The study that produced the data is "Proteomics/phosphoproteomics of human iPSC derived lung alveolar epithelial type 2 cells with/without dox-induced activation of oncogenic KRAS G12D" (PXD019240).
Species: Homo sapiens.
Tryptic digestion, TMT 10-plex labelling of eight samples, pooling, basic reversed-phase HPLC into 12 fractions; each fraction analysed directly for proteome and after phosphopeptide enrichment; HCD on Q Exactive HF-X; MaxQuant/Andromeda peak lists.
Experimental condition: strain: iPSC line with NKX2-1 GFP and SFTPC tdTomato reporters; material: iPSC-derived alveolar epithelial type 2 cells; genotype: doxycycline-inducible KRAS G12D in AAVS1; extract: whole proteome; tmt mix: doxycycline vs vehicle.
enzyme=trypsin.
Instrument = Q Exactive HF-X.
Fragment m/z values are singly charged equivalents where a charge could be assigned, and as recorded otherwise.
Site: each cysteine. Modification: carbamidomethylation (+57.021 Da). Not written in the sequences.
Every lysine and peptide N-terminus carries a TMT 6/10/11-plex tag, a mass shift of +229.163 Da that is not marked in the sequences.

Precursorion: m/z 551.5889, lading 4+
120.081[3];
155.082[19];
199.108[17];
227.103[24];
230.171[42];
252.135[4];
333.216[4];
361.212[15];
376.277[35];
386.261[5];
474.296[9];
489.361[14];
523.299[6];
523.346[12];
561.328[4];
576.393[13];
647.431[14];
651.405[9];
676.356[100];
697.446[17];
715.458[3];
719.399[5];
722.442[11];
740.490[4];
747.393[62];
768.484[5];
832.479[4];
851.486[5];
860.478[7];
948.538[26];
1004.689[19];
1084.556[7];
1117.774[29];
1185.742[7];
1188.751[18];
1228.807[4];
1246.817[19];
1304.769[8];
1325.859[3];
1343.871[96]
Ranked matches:
- MISDAIPELKASIK 99%
Elemental formula: C91[13C]12H178N19[15N]3O27S
Monoisotopic mass: 2202.3266 Da
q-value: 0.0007
Species: Homo sapiens
Observed mass: 2202.326 Da
Residues the ladder does not order: none
Assignments:
120.081[3] unknown;
155.082[19] unknown;
199.108[17] int. PE-CO;
227.103[24] int. PE;
230.171[42] whole tag;
252.135[4] unknown;
333.216[4] a(1);
361.212[15] b(1);
376.277[35] y(1);
386.261[5] unknown;
474.296[9] b(2);
489.361[14] y(2);
523.299[6] unknown;
523.346[12] unknown;
561.328[4] b(3);
576.393[13] y(3);
647.431[14] y(4);
651.405[9] unknown;
676.356[100] b(4);
697.446[17] int. PELK;
715.458[3] unknown;
719.399[5] a(5);
722.442[11] unknown;
740.490[4] unknown;
747.393[62] b(5);
768.484[5] int. PELKA;
832.479[4] a(6);
851.486[5] unknown;
860.478[7] b(6);
948.538[26] unknown;
1004.689[19] y(5);
1084.556[7] unknown;
1117.774[29] y(6);
1185.742[7] unknown;
1188.751[18] unknown;
1228.807[4] y(7)-H2O;
1246.817[19] y(7);
1304.769[8] unknown;
1325.859[3] y(8)-H2O;
1343.871[96] y(8)